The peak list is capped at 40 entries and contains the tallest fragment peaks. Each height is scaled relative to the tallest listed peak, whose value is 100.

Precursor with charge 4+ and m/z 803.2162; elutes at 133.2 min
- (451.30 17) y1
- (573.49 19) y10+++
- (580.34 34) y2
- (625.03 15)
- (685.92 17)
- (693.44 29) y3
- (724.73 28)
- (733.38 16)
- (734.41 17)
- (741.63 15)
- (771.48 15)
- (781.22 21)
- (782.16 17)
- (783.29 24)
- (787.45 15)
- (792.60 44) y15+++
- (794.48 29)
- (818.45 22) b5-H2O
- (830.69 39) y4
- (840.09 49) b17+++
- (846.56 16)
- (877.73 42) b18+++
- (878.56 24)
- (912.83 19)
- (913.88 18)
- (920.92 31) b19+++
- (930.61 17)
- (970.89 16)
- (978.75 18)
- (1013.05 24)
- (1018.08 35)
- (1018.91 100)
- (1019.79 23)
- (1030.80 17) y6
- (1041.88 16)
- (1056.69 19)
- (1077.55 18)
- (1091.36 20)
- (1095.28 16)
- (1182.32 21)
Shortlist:
* [TMTpro]-VEESSWLIEDGK[TMTpro]VVTVHLEK[TMTpro], 0.90
Elemental formula: C127[13C]21H240N28[15N]6O43 | Error: +6.0 ppm | Cleavages seen: 7 of 19 | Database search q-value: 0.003 | Observed mass: 3208.836 Da | Order taken from the database: V1-S5, W6-D10, G11-V14, T15-V16

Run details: Sample origin: Homo sapiens. Sample conditions: strain: HEK293A; material: cells; extract: streptavidin pulldown of biotinylated proteins; multiplexed conditions: Galphaq(Q209L)-TurboID, Galphaq(wild type)-TurboID, TurboID-CaaX control. The peptides result from digestion with trypsin. The fragmentation method was CID, and the measurements were made on Orbitrap Fusion. Expect fragment mass errors of up to 0.5 m/z.